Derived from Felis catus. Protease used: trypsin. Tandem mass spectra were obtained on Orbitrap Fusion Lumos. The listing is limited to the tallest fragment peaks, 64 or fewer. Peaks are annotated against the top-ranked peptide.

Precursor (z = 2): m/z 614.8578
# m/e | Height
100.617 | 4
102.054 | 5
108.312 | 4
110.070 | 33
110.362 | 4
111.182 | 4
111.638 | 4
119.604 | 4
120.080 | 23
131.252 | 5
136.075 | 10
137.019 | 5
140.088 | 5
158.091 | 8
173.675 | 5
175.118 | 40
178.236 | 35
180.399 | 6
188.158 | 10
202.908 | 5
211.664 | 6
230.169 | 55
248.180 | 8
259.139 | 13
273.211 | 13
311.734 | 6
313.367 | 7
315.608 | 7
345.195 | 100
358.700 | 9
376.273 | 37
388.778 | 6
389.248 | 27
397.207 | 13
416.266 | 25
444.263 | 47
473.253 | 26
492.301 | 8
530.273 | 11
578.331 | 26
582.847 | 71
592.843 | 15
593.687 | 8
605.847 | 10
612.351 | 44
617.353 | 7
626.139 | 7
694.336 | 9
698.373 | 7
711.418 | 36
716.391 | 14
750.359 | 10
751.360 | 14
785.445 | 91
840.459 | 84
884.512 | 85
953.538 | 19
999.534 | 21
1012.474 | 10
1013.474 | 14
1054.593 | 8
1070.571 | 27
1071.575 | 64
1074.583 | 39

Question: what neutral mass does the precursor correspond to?
Neutral mass = 2 × (m/z − 1.00728) = 1227.701 Da.

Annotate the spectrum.
* 175.118 = y1+
* 389.248 = y3+
* 617.353 = y5+
* 785.445 = y7+
* 884.512 = y8+
* 345.195 = b1+
* 444.263 = b2+
* 612.351 = b4+
* 711.418 = b5+
* 840.459 = b6+
* 953.538 = b7+
* 1054.593 = b8+
* 158.091 = y1-NH3+
* 259.139 = y2-NH3+
* 416.266 = a2+
* 605.847 = precursor-H2O++
* 397.207 = int. PAVE
* 102.054 = imm E
* 230.169 = whole tag

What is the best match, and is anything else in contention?
[TMT6plex]-DVPAVEITR
Chance of being right: 99%
Could also be: nothing close

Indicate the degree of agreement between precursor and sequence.
The mass error is -1.3 ppm, as the calculated m/z is 614.8586.

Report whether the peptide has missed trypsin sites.
It has none.

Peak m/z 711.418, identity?
Ion b5+ is the peak at m/z 711.418: the first 5 residues (DVPAV), charge 1+.